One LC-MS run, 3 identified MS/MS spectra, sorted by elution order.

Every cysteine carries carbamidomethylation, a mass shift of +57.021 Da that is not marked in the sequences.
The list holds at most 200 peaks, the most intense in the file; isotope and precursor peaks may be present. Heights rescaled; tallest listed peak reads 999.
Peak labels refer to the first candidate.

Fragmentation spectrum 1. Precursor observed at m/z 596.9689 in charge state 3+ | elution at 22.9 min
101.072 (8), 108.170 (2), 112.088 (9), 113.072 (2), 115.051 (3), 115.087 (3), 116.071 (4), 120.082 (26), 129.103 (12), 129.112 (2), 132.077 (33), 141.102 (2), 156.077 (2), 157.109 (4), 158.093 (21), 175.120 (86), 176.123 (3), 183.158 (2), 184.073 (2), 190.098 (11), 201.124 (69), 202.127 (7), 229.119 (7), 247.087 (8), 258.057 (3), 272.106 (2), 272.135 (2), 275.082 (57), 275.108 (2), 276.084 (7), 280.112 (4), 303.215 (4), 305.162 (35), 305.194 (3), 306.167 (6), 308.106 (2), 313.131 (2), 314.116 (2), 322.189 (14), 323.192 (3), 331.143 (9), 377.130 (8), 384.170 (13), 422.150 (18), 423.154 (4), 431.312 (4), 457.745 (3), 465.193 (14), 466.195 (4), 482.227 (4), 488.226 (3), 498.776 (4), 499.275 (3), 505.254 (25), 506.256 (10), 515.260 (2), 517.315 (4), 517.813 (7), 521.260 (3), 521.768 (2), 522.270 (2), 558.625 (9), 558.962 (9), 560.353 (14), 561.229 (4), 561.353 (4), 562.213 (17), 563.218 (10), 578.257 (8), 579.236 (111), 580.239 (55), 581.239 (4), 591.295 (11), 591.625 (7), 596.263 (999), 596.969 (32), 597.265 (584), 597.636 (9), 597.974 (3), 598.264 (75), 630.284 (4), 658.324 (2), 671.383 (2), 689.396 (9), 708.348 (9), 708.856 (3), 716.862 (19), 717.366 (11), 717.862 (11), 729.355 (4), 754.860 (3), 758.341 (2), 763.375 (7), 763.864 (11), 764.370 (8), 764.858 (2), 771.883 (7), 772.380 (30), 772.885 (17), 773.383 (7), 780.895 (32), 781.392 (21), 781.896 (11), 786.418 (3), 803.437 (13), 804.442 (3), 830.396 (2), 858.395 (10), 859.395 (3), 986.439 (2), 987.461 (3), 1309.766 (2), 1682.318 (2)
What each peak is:
imm. Q	101.07
imm. R-NH3	112.09
imm. R	129.11
y1-H2O	157.11
y1-NH3	158.09
y1	175.12
y1 M+1	176.12
a2	201.12
a2 M+1	202.13
b2	229.12
y2	303.22
y3	431.31
y13+++	558.63
y13+++ M+1	558.96
y4	560.35
y4 M+1	561.35
prec-NH3+++	591.30
prec-NH3+++ M+1	591.63
prec+++	596.97
y5-H2O	671.38
y5	689.40
y11-NH3++	708.35
y11-NH3++ M+1	708.86
y11++	716.86
y11++ M+1	717.37
y11++ M+2	717.86
b6	729.36
y12-H2O++	771.88
y12-NH3++	772.38
y12-NH3++ M+1	772.89
y12-NH3++ M+2	773.38
y12++	780.90
y12++ M+1	781.39
y12++ M+2	781.90
y6-NH3	786.42
y6	803.44
y6 M+1	804.44
b7	858.40
b7 M+1	859.40
Top hit: DLQTRDEQNEEKKR, 0.99
Bond coverage: 11 of 13 | Species: Homo sapiens | Precursor neutral mass: 1787.885 Da | Residues the ladder does not order: T4-D6

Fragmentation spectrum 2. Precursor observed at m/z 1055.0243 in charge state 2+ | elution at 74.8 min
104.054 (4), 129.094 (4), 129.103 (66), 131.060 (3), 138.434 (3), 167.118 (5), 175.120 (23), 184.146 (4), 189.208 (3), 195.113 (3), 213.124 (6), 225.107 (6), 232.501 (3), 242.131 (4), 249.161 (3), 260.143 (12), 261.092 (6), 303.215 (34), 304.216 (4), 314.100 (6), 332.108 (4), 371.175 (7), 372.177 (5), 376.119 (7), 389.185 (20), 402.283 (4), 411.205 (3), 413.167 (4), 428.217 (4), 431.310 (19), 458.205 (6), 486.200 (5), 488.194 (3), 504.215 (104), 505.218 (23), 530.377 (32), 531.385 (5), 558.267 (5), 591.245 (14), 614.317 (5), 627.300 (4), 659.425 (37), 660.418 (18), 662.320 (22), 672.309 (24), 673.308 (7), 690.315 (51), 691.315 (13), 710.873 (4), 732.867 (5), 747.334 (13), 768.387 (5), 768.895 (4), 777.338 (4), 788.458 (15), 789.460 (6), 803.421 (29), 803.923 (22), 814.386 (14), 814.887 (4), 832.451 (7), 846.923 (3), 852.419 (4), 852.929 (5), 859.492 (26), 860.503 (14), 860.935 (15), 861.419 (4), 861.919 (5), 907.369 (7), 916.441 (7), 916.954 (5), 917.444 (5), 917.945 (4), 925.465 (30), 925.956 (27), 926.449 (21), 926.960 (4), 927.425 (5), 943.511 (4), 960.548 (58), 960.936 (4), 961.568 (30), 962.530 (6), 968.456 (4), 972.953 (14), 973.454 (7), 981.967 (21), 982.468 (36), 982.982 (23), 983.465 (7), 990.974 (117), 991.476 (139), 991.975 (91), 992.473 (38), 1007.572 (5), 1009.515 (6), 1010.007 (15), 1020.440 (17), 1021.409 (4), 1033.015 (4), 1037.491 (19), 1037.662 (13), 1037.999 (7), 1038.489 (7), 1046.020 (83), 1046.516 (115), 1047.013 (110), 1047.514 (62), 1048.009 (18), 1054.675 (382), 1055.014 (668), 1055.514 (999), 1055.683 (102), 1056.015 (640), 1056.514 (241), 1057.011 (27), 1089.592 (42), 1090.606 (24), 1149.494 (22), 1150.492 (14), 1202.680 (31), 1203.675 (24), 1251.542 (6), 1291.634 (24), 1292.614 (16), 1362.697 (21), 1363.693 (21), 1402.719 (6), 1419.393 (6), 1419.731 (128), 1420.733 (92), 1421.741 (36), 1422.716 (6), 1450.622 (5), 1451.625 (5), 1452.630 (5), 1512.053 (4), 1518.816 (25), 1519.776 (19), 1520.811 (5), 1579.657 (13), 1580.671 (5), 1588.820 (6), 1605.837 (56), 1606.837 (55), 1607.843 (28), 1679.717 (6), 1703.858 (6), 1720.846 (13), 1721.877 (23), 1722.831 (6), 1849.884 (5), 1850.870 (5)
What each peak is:
imm. M	104.05
y1-H2O	129.10
b2-H2O	242.13
b2	260.14
int ME	261.09
y2	303.22
y2 M+1	304.22
int EDS-H2O	314.10
int EDS	332.11
b3-H2O	371.18
int MED	376.12
b3	389.19
y3	431.31
b4-H2O	486.20
b4	504.22
b4 M+1	505.22
y4	530.38
y4 M+1	531.39
b5	591.25
y5	659.43
a6	662.32
b6-H2O	672.31
b6-H2O M+1	673.31
b6	690.32
b6 M+1	691.32
b7	747.33
y6	788.46
y6 M+1	789.46
y14++	803.42
y14++ M+1	803.92
y15-NH3++	852.42
y15-NH3++ M+1	852.93
y7	859.49
y7 M+1	860.50
y15++	860.94
b8	907.37
y16-H2O++	916.44
y16-NH3++	916.95
y16++	925.47
y8-NH3	943.51
y8	960.55
b17-H2O++	972.95
b17-H2O++ M+1	973.45
b17++	981.97
y17-NH3++	982.47
y17++	990.97
y17++ M+1	991.48
y17++ M+2	991.98
y17++ M+3	992.47
b9	1020.44
prec-H2O++	1046.02
prec-H2O++ M+1	1046.52
prec-H2O++ M+2	1047.01
prec-H2O++ M+3	1047.51
prec++	1055.01
prec++ M+1	1055.51
prec++ M+2	1056.02
prec++ M+3	1056.51
y9	1089.59
b10	1149.49
b10 M+1	1150.49
y10	1202.68
y10 M+1	1203.68
y11	1362.70
y11 M+1	1363.69
y12-NH3	1402.72
y12	1419.73
y12 M+1	1420.73
y12 M+2	1421.74
b13	1450.62
b13 M+1	1451.63
b13 M+2	1452.63
y13	1518.82
b14	1579.66
b14 M+1	1580.67
y14-NH3	1588.82
y14	1605.84
y14 M+1	1606.84
y14 M+2	1607.84
y15-NH3	1703.86
y15	1720.85
y16	1849.88
Top hit: KMEDSVGCLETAEEVKRK, 0.99
Bond coverage: 17 of 17 | Species: Homo sapiens | Precursor neutral mass: 2108.034 Da | Residues the ladder does not order: none

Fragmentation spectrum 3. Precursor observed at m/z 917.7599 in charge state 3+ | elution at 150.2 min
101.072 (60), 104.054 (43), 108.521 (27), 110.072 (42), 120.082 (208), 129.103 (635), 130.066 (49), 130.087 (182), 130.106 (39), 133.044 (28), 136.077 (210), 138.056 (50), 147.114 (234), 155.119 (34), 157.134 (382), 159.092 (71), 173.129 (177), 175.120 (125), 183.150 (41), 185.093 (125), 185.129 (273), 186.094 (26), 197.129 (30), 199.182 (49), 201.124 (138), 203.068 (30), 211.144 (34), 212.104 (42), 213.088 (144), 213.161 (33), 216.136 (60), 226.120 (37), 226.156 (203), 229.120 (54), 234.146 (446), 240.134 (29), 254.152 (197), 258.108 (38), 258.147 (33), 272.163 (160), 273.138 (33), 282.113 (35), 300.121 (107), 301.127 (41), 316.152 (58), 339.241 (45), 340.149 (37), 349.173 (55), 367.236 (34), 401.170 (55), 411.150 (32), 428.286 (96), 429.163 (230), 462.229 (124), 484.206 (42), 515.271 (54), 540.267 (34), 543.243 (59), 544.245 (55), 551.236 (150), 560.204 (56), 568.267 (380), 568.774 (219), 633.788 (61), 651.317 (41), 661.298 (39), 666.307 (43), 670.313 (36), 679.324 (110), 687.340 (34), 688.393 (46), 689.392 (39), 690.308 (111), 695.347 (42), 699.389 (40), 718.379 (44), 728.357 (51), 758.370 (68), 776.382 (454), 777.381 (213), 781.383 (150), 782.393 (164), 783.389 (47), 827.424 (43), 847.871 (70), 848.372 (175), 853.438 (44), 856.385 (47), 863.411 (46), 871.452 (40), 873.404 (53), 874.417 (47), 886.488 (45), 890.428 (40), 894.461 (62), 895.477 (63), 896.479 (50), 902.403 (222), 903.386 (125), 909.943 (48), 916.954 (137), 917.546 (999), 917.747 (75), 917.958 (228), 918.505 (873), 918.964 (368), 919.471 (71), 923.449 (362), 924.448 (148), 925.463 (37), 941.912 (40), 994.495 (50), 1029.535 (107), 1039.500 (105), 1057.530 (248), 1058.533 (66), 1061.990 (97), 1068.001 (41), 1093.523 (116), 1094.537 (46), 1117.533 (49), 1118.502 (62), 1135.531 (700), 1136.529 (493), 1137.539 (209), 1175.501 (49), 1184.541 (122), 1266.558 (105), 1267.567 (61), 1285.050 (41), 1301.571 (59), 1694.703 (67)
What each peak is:
imm. M	104.05
imm. F	120.08
y1-H2O	129.10
y1-NH3	130.09
y1-H2O M+1	130.11
y1	147.11
a2	157.13
imm. W	159.09
int SI-CO	173.13
int PS	185.09
b2	185.13
int SI	201.12
int SD	203.07
int PD	213.09
y2-H2O	216.14
int PK	226.16
int ID	229.12
y2	234.15
int EK-H2O	240.13
b3-H2O	254.15
int EK	258.15
b3	272.16
int PSD	300.12
int PSD M+1	301.13
int SID	316.15
y3	349.17
b4-H2O	367.24
int PSDE	429.16
y8++	462.23
int PKSDD	543.24
y5	551.24
int PSDEM	560.20
y10++	568.27
y10++ M+1	568.77
y11++	633.79
b12-NH3++	670.31
y6	679.32
y7-H2O	758.37
y7	776.38
y7 M+1	777.38
y15++	847.87
b15-H2O++	848.37
b8-H2O	853.44
y22+++	856.39
b8	871.45
y8	923.45
y8 M+1	924.45
a9	1029.54
b9	1057.53
b9 M+1	1058.53
y18++	1061.99
y10-H2O	1117.53
y10-NH3	1118.50
y10	1135.53
y10 M+1	1136.53
y10 M+2	1137.54
y20-NH3++	1175.50
y11	1266.56
y11 M+1	1267.57
y15	1694.70
Top hit: LASIDEKNWPSDEMPDFPKSDDSK, 0.99
Bond coverage: 14 of 23 | Species: Homo sapiens | Precursor neutral mass: 2750.258 Da | Residues the ladder does not order: L1-A2, I4-E6, K7-N8, P10-E13, P15-D16, S20-D21

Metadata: The biological material was derived from Homo sapiens. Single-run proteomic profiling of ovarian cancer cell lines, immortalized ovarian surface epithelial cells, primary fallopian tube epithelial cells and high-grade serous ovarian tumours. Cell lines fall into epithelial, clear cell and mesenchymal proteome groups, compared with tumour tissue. Sample conditions: material: cell line; strain: IOSE397. The digesting enzyme was trypsin. Which fragmentation method? HCD.